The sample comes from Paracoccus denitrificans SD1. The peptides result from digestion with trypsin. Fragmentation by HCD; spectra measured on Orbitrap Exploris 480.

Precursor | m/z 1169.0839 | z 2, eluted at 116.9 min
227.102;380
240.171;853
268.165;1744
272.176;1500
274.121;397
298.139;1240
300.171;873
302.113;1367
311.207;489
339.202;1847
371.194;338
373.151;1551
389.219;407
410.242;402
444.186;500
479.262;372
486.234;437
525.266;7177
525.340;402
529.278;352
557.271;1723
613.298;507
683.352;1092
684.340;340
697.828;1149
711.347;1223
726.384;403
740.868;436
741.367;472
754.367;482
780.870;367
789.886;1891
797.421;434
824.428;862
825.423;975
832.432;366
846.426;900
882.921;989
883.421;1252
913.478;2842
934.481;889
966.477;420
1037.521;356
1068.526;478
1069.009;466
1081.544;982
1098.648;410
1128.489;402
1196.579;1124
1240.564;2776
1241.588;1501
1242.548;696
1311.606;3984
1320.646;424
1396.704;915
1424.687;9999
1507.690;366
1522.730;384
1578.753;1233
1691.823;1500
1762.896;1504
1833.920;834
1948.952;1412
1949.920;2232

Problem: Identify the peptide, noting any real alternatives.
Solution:
- LAPEAMLAHFDDLPGLAADWLA (99%)

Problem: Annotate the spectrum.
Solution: 389.22: y3 +WLA, 913.48: y9, 613.30: b6, 726.38: b7 +L, 797.42: b8 +A, 934.48: b9 +H, 1081.54: b10 +F, 1196.58: b11 +D, 1311.61: b12 +D, 1424.69: b13 +L, 1578.75: b15 +PG, 789.89: b15^2, 1691.82: b16 +L, 846.43: b16^2, 1762.90: b17 +A, 1833.92: b18 +A, 1948.95: b19 +D, 486.23: y4-H2O, 557.27: y5-H2O, 1522.73: y14-H2O, 780.87: b15-H2O^2, 227.10: internal PE, 268.17: internal LPG, 272.18: internal WL-CO, 274.12: internal DW-CO, 298.14: internal APE, 300.17: internal WL, 302.11: internal DW, 339.20: internal PGLA, 371.19: internal LAAD, 373.15: internal ADW, 410.24: internal PGLAA, 444.19: internal AADW, 525.27: internal PGLAAD

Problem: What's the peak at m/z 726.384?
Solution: m/z: 726.384 | Ion: b7 | Description: the first 7 residues (LAPEAML), charge 1+

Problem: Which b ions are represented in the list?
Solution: b6, b7, b8, b9, b10, b11, b12, b13, b15, b16, b17, b18 and b19.